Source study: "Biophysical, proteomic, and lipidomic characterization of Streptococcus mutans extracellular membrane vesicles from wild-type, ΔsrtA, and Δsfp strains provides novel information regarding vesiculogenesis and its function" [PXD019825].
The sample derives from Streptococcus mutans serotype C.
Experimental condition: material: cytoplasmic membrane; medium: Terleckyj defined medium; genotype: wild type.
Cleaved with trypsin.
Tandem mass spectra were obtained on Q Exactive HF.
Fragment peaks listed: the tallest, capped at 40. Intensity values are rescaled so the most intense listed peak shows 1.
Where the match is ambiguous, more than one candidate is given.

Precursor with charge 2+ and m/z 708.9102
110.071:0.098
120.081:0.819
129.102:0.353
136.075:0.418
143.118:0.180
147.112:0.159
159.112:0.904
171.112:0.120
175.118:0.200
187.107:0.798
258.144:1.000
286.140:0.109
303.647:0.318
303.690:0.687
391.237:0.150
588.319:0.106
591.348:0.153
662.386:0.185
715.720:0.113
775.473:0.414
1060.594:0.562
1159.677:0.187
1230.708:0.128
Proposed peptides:
- SVAVN[Deamidated]GIIASILMK | 0.95
Formula: C63H113N15O19S
Theoretical neutral mass: 1415.8058 Da
Share of listed intensity explained: 66%
Stretches of unproven order: S1-V2, N5-I7, S10-I11, L12-M13
Fragment annotation: 129.102 -> y1-18, 143.118 -> internal VA-28, 147.112 -> y1, 159.112 -> a2, 171.112 -> internal VA, 187.107 -> b2, 258.144 -> b3, 286.140 -> internal AVN[Deamidated], 391.237 -> y3, 591.348 -> y5, 662.386 -> y6, 775.473 -> y7, 1060.594 -> y10, 1159.677 -> y11, 1230.708 -> y12